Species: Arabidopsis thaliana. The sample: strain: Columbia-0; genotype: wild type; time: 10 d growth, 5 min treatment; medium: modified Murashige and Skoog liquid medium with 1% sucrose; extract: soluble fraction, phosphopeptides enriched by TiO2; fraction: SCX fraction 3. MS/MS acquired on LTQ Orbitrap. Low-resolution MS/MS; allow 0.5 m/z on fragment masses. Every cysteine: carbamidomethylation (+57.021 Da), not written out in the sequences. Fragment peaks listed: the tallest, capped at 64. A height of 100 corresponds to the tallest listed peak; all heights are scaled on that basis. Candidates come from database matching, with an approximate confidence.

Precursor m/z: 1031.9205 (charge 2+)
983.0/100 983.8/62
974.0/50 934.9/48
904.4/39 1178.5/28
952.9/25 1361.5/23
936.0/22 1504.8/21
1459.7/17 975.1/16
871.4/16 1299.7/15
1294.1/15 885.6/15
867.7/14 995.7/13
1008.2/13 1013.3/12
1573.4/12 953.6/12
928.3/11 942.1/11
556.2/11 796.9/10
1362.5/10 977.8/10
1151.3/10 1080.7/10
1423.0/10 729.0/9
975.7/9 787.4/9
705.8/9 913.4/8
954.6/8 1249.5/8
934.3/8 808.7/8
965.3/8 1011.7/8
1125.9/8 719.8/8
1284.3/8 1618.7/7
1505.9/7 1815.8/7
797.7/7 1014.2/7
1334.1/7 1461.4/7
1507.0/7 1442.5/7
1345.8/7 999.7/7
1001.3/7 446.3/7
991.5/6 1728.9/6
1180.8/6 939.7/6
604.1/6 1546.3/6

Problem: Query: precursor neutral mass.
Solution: The expression (m/z − 1.00728) × 2 evaluates to 2061.826 Da.

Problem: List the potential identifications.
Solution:
1) ASPSFNPLAS[Phospho]PDS[Phospho]DAGIEK: secure, 99%

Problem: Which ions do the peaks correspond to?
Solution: y_4 (446.3) | y_9 (1011.7) | y_10 (1178.5) | y_11 (1249.5) | y_13 (1459.7) | y_14^2 (787.4) | y_16^2 (904.4) | y_17^2 (952.9) | b_6 (604.1) | b_9 (885.6) | y_9-98 (913.4) | y_13-98 (1361.5) | y_13-17 (1442.5) | b_9-18 (867.7) | prec-98^2 (983.0)

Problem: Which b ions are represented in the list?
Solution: b6 and b9.

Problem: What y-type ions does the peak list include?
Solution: y4, y9, y10, y11, y13, y14, y16 and y17.

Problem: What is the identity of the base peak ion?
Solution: The peak at m/z 983.0 comes from prec-98^2, that is, the whole peptide after loss of phosphoric acid.

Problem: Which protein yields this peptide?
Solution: Mechanosensitive ion channel protein 9 (MSL9, Q84M97), residues 27 to 45.